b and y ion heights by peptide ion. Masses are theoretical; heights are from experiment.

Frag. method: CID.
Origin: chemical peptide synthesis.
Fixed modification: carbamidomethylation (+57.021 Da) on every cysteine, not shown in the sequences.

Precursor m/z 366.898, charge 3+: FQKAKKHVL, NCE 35
[132.1019,19] <y1>;[231.1703,20] <y2>;[276.1343,23] <b2>;[302.1843,13] <b5(2+)>;[312.7132,2] <y5(2+)>
[348.2318,8] <y6(2+)>;[404.2292,14] <b3>;[412.2793,51] <y7(2+)>;[434.7612,20] <b7(2+)>;[475.2664,27] <b4>
[476.3085,51] <y8(2+)>;[484.2954,100] <b8(2+)>;[496.3242,6] <y4>;[603.3613,3] <b5>;[624.4191,1] <y5>
[695.4563,2] <y6>;[731.4563,2] <b6>

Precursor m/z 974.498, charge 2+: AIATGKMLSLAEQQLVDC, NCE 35
[294.0754,8] <y2>;[357.2133,2] <b4>;[393.1439,9] <y3>;[414.2347,2] <b5>;[437.2468,1] <b9(2+)>
[506.2279,16] <y4>;[529.3074,3] <b11(2+)>;[542.3297,8] <b6>;[634.2865,23] <y5>;[673.3702,17] <b7>
[721.8872,22] <b14(2+)>;[762.3451,41] <y6>;[778.4293,54] <b15(2+)>;[786.4542,100] <b8>;[796.3945,10] <y14(2+)>
[827.9634,55] <b16(2+)>;[846.9184,30] <y15(2+)>;[873.4863,59] <b9>;[882.4370,33] <y16(2+)>;[885.4769,42] <b17(2+)>
[891.3876,60] <y7>;[962.4247,43] <y8>;[986.5703,81] <b10>;[1057.6074,95] <b11>;[1075.5088,42] <y9>
[1162.5409,89] <y10>;[1186.6500,52] <b12>;[1275.6249,13] <y11>;[1314.7086,48] <b13>;[1406.6654,5] <y12>
[1442.7672,34] <b14>;[1534.7604,2] <y13>;[1555.8512,30] <b15>;[1591.7819,7] <y14>;[1654.9197,32] <b16>
[1692.8295,2] <y15>;[1763.8666,2] <y16>;[1769.9467,3] <b17>

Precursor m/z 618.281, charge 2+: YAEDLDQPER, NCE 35
[175.1190,2] <y1>;[235.1077,23] <b2>;[304.1616,2] <y2>;[322.6536,1] <y5(2+)>;[364.1503,12] <b3>
[379.1956,1] <y6(2+)>;[401.2143,100] <y3>;[436.7090,1] <y7(2+)>;[479.1772,17] <b4>;[501.2303,12] <y8(2+)>
[529.2729,43] <y4>;[536.7489,4] <y9(2+)>;[592.2613,27] <b5>;[644.2998,74] <y5>;[707.2883,26] <b6>
[757.3839,28] <y6>;[835.3469,40] <b7>;[872.4108,49] <y7>;[932.3996,1] <b8>;[1001.4534,58] <y8>
[1061.4421,7] <b9>;[1072.4906,7] <y9>

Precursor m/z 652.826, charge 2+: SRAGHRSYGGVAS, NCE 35
[244.1404,6] <b2>;[315.1775,2] <b3>;[333.1768,8] <y4>;[333.1831,8] <b6(2+)>;[372.1990,3] <b4>
[376.6992,4] <b7(2+)>;[390.1983,3] <y5>;[458.2308,4] <b8(2+)>;[467.2305,1] <y9(2+)>;[486.7415,7] <b9(2+)>
[495.7412,3] <y10(2+)>;[509.2579,10] <b5>;[515.2523,10] <b10(2+)>;[531.2598,4] <y11(2+)>;[553.2617,3] <y6>
[564.7865,20] <b11(2+)>;[600.3051,100] <b12(2+)>;[609.3104,84] <y12(2+)>;[640.2937,1] <y7>;[665.3590,4] <b6>
[752.3911,1] <b7>;[796.3948,6] <y8>;[933.4537,6] <y9>;[972.4758,1] <b9>;[990.4752,14] <y10>
[1029.4973,1] <b10>;[1061.5123,36] <y11>;[1217.6134,1] <y12>

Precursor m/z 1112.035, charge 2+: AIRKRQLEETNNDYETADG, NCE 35
[341.2296,1] <b3>;[613.3542,1] <b10(2+)>;[625.4257,1] <b5>;[655.2570,1] <y6>;[670.3757,1] <b11(2+)>
[727.3972,2] <b12(2+)>;[753.4842,1] <b6>;[770.2839,1] <y7>;[784.9106,45] <b13(2+)>;[866.4423,3] <b14(2+)>
[866.5683,3] <b7>;[877.8768,1] <y15(2+)>;[884.3268,1] <y8>;[930.9636,8] <b15(2+)>;[981.4874,1] <b16(2+)>
[995.6109,5] <b8>;[1017.0060,3] <b17(2+)>;[1019.9749,1] <y17(2+)>;[1074.5194,100] <b18(2+)>;[1076.5168,6] <y18(2+)>
[1124.6534,1] <b9>;[1225.7012,1] <b10>;[1228.4601,1] <y11>;[1339.7440,1] <b11>;[1453.7870,1] <b12>
[1568.8140,1] <b13>;[1598.6453,1] <y14>;[1754.7463,1] <y15>;[1882.8413,1] <y16>

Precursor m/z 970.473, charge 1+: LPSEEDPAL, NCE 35
[298.1761,1] <b3>;[300.1918,2] <y3>;[415.2187,3] <y4>;[427.2187,3] <b4>;[544.2613,1] <y5>
[556.2613,8] <b5>;[671.2883,100] <b6>;[673.3039,1] <y6>;[760.3359,2] <y7>;[768.3410,1] <b7>
[839.3781,24] <b8>;[857.3887,8] <y8>

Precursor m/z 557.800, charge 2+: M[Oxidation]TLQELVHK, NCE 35
[249.0903,55] <b2>;[284.1717,41] <y2>;[313.1870,1] <y5(2+)>;[362.1744,33] <b3>;[377.2163,2] <y6(2+)>
[383.2401,35] <y3>;[433.7584,19] <y7(2+)>;[484.7471,17] <b8(2+)>;[490.2330,15] <b4>;[496.3242,35] <y4>
[619.2756,15] <b5>;[625.3668,55] <y5>;[732.3597,15] <b6>;[753.4254,100] <y6>;[831.4280,24] <b7>
[866.5094,79] <y7>;[967.5571,11] <y8>;[968.4870,51] <b8>

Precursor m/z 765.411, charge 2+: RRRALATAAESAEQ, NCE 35
[276.1190,1] <y2>;[313.2095,1] <b2>;[347.1561,1] <y3>;[413.2619,1] <b7(2+)>;[434.1881,1] <y4>
[448.7805,1] <b8(2+)>;[469.3106,1] <b3>;[484.2990,3] <b9(2+)>;[540.3477,6] <b4>;[548.8203,16] <b10(2+)>
[563.2308,1] <y5>;[592.3364,2] <b11(2+)>;[609.3097,1] <y12(2+)>;[627.8549,18] <b12(2+)>;[634.2679,1] <y6>
[653.4318,1] <b5>;[687.3602,8] <y13(2+)>;[692.3762,100] <b13(2+)>;[705.3050,1] <y7>;[724.4689,1] <b6>
[806.3527,1] <y8>;[825.5166,1] <b7>;[877.3898,1] <y9>;[896.5537,1] <b8>;[967.5908,1] <b9>
[990.4738,1] <y10>;[1061.5110,1] <y11>;[1096.6334,1] <b10>;[1183.6654,1] <b11>;[1217.6121,7] <y12>
[1254.7025,1] <b12>;[1373.7131,1] <y13>;[1383.7451,1] <b13>

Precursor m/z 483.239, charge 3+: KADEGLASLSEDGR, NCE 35
[158.0868,1] <b3(2+)>;[174.0873,1] <y3(2+)>;[175.1190,1] <y1>;[200.1394,1] <b2>;[222.6081,1] <b4(2+)>
[232.1404,6] <y2>;[238.6086,1] <y4(2+)>;[251.1188,1] <b5(2+)>;[282.1246,13] <y5(2+)>;[307.6609,1] <b6(2+)>
[315.1663,1] <b3>;[338.6667,10] <y6(2+)>;[343.1794,5] <b7(2+)>;[347.1674,17] <y3>;[382.1827,12] <y7(2+)>
[386.6954,11] <b8(2+)>;[417.7012,7] <y8(2+)>;[443.2375,37] <b9(2+)>;[444.2089,4] <b4>;[474.2433,7] <y9(2+)>
[476.2100,28] <y4>;[486.7535,1] <b10(2+)>;[501.2303,3] <b5>;[551.2748,15] <b11(2+)>;[563.2420,100] <y5>
[567.2753,1] <y11(2+)>;[608.7882,14] <b12(2+)>;[614.3144,12] <b6>;[624.7888,1] <y12(2+)>;[660.3073,1] <y13(2+)>
[676.3260,8] <y6>;[685.3515,15] <b7>;[763.3581,5] <y7>;[772.3835,17] <b8>;[834.3952,1] <y8>
[885.4677,7] <b9>;[947.4792,1] <y9>;[972.4996,1] <b10>;[1004.5007,1] <y10>

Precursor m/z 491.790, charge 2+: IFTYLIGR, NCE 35
[175.1190,1] <y1>;[232.1404,10] <y2>;[261.1598,31] <b2>;[311.1896,1] <y5(2+)>;[345.2245,14] <y3>
[361.7134,2] <y6(2+)>;[362.2074,12] <b3>;[435.2476,1] <y7(2+)>;[458.3085,12] <y4>;[525.2708,4] <b4>
[621.3719,18] <y5>;[638.3548,9] <b5>;[722.4196,100] <y6>;[751.4389,10] <b6>;[808.4603,2] <b7>
[869.4880,5] <y7>

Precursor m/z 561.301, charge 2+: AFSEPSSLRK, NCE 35
[219.1128,10] <b2>;[295.6847,1] <y5(2+)>;[303.2139,2] <y2>;[306.1448,8] <b3>;[344.2110,14] <y6(2+)>
[408.7323,2] <y7(2+)>;[416.2980,2] <y3>;[435.1874,5] <b4>;[452.2484,22] <y8(2+)>;[488.2484,1] <b9(2+)>
[503.3300,3] <y4>;[525.7825,11] <y9(2+)>;[590.3621,4] <y5>;[619.2722,1] <b6>;[687.4148,100] <y6>
[706.3043,1] <b7>;[816.4574,8] <y7>;[819.3883,1] <b8>;[903.4894,27] <y8>;[975.4894,5] <b9>
[1050.5579,1] <y9>